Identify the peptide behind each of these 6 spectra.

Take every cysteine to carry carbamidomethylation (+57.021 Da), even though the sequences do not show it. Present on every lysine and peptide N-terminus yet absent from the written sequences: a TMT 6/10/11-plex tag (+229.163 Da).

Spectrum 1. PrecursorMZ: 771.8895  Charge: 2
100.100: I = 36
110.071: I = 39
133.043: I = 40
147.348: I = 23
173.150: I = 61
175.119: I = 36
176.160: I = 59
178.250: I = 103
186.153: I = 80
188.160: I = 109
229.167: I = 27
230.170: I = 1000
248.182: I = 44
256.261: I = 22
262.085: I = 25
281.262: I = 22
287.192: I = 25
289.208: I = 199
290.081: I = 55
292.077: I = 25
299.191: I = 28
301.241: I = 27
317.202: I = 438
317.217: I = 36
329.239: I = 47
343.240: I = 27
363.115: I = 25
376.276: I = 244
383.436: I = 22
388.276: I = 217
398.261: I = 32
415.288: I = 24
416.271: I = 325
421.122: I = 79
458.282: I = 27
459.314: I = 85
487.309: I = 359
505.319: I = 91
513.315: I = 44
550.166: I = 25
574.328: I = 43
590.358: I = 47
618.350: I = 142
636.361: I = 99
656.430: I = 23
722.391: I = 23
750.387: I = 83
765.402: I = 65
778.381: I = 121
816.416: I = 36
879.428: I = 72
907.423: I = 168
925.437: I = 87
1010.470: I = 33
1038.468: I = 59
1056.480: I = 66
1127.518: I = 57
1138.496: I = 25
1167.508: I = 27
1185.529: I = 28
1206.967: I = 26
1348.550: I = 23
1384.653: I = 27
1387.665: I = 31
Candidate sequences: {"SVAMCEMEK": "almost certain"}
Fragment ions:
  133.04 imm C(cam)
  230.17 intact tag
  262.09 internal CE-CO
  289.21 a1
  290.08 internal CE
  292.08 internal MC
  317.20 b1
  363.12 internal AMC
  376.28 y1
  388.28 a2
  398.26 b2-H2O
  416.27 b2
  421.12 internal MCE
  459.31 a3
  487.31 b3
  505.32 y2
  550.17 internal CEME
  590.36 a4
  618.35 b4
  636.36 y3
  750.39 a5
  765.40 y4
  778.38 b5
  879.43 a6
  907.42 b6
  925.44 y5
  1010.47 a7
  1038.47 b7
  1056.48 y6
  1127.52 y7
  1167.51 b8

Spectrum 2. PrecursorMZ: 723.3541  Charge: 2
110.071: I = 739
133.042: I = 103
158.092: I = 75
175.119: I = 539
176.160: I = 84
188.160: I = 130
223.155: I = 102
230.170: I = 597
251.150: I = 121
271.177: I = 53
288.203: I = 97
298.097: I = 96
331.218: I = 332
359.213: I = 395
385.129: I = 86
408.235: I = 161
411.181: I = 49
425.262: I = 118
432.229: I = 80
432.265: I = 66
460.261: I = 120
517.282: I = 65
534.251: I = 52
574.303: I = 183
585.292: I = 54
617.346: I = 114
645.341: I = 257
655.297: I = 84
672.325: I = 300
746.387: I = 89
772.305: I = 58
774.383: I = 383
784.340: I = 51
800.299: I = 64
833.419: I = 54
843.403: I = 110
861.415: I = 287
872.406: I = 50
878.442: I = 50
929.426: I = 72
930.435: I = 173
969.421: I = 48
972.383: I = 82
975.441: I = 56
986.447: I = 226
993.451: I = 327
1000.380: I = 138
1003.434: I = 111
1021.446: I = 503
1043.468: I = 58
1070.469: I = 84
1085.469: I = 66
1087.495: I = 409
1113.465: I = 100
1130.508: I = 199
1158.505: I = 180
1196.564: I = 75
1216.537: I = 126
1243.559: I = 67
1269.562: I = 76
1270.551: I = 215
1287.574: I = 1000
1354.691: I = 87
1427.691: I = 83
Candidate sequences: {"ETGGAESCHIR": "almost certain"}
Fragment ions:
  110.07 imm H
  133.04 imm C(cam)
  158.09 y1-NH3
  175.12 y1
  223.16 internal HI-CO
  230.17 intact tag
  251.15 internal HI
  271.18 y2-NH3
  288.20 y2
  298.10 internal CH
  331.22 a1
  359.21 b1
  385.13 internal SCH
  408.24 y3-NH3
  411.18 internal CHI
  425.26 y3
  432.27 a2
  460.26 b2
  517.28 b3
  574.30 b4
  585.29 y4
  617.35 a5
  645.34 b5
  655.30 y5-NH3
  672.33 y5
  746.39 a6
  774.38 b6
  784.34 y6-NH3
  833.42 a7
  843.40 b7-H2O
  861.42 b7
  872.41 y7
  929.43 y8
  969.42 y9-NH3
  986.45 y9
  993.45 a8
  1003.43 b8-H2O
  1021.45 b8
  1070.47 y10-NH3
  1087.50 y10
  1130.51 a9
  1158.51 b9

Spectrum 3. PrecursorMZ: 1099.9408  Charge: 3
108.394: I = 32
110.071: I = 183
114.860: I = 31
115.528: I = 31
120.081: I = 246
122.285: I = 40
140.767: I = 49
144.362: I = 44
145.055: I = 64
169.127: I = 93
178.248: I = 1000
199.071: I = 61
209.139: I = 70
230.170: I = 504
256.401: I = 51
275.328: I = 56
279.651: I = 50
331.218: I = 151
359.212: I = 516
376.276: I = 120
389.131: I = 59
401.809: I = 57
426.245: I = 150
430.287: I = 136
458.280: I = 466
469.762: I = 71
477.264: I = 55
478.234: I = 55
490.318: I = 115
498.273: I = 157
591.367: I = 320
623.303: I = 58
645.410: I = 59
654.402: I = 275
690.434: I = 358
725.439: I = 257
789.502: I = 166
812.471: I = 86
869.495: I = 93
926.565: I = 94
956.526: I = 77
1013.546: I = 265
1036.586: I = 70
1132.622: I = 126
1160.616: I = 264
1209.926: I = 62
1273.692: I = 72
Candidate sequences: {"EVPVASGSGFIVSEDGLIVTNAHVVTNK": "almost certain"}
Fragment ions:
  110.07 imm H
  120.08 imm F
  230.17 intact tag
  331.22 a1
  359.21 b1
  376.28 y1
  389.13 internal SEDG
  430.29 a2
  458.28 b2
  490.32 y2
  591.37 y3
  654.40 b4
  690.43 y4
  725.44 b5
  789.50 y5
  812.47 b6
  869.50 b7
  926.57 y6
  956.53 b8
  1013.55 b9
  1132.62 a10
  1160.62 b10
  1273.69 b11

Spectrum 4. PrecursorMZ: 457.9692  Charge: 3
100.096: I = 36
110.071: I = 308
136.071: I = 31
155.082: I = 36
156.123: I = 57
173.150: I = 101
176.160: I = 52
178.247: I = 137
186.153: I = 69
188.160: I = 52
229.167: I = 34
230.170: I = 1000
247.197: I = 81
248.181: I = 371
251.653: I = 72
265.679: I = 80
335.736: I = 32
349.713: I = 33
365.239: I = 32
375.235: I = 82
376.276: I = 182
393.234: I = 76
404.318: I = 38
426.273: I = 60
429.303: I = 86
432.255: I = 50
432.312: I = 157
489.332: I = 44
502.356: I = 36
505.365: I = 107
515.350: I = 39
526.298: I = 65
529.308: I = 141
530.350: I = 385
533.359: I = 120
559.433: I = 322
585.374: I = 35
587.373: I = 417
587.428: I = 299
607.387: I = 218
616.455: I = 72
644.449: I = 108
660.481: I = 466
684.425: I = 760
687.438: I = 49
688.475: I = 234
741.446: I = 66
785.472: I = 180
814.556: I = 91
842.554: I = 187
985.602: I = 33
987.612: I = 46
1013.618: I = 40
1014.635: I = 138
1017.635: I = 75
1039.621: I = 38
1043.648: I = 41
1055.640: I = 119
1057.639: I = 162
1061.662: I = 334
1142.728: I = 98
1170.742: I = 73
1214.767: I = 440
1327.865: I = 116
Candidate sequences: {"KTPGPGK": "almost certain"}
Fragment ions:
  230.17 intact tag
  265.68 y3^2
  335.74 b2-H2O^2
  376.28 y1
  530.35 y3
  559.43 a1
  587.37 y4
  587.43 b1
  660.48 a2
  684.43 y5
  688.48 b2
  785.47 y6
  814.56 a4
  842.55 b4

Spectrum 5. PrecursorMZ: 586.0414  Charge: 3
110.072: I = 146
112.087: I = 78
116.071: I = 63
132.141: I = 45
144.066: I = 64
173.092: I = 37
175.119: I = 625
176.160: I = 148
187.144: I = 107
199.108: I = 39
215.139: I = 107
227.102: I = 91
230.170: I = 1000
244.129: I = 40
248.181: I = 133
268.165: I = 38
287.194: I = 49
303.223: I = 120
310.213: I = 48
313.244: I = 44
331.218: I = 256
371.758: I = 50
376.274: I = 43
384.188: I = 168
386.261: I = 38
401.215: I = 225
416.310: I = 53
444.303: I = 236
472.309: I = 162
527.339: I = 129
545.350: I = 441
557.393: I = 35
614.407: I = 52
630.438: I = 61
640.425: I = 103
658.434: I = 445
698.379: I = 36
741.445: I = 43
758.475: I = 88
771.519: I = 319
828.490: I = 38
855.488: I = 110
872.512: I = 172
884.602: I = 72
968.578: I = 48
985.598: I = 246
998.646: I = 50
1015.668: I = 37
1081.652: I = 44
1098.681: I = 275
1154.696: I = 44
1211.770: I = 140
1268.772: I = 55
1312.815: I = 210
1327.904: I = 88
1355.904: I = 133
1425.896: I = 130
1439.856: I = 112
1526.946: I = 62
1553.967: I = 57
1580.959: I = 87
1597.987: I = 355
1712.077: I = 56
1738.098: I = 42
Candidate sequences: {"TITILINKPER": "almost certain"}
Fragment ions:
  112.09 imm R-NH3
  175.12 y1
  187.14 internal IT-CO
  199.11 internal PE-CO
  215.14 internal IT
  227.10 internal PE
  230.17 intact tag
  303.22 a1
  331.22 b1
  384.19 y3-NH3
  401.22 y3
  416.31 a2
  444.30 b2
  472.31 internal NK
  527.34 b3-H2O
  545.35 b3
  630.44 a4
  640.43 b4-H2O
  658.43 b4
  741.45 y4-NH3
  758.48 y4
  771.52 b5
  855.49 y5-NH3
  872.51 y5
  884.60 b6
  968.58 y6-NH3
  985.60 y6
  998.65 b7
  1081.65 y7-NH3
  1098.68 y7
  1211.77 y8
  1312.82 y9
  1327.90 a8
  1355.90 b8
  1425.90 y10

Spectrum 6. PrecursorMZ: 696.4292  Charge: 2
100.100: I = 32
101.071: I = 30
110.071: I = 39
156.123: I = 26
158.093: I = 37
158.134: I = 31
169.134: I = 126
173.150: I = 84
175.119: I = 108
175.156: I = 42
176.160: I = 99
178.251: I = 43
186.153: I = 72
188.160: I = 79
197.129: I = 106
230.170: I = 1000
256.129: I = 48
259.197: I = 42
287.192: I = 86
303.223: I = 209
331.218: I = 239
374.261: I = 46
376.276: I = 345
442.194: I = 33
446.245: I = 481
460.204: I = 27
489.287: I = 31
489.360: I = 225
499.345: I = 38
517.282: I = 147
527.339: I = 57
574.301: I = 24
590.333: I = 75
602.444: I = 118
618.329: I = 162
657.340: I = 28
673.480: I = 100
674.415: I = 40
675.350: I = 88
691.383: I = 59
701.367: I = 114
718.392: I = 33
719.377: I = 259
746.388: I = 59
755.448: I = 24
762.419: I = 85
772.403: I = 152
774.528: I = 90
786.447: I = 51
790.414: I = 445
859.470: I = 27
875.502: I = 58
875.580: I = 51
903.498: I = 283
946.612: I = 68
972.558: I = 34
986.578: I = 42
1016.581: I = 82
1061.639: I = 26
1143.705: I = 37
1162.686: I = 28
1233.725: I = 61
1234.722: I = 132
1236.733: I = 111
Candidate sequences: {"TDATTAIIK": "almost certain"}
Fragment ions:
  230.17 intact tag
  303.22 a1
  331.22 b1
  376.28 y1
  446.25 b2
  489.29 a3
  489.36 y2
  517.28 b3
  590.33 a4
  602.44 y3
  618.33 b4
  673.48 y4
  691.38 a5
  701.37 b5-H2O
  719.38 b5
  762.42 a6
  772.40 b6-H2O
  774.53 y5
  790.41 b6
  875.50 a7
  875.58 y6
  903.50 b7
  946.61 y7
  1016.58 b8
  1061.64 y8

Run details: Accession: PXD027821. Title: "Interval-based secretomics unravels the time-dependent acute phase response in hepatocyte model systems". The specimen is from Homo sapiens. For digestion, trypsin was used. Instrument: Q Exactive.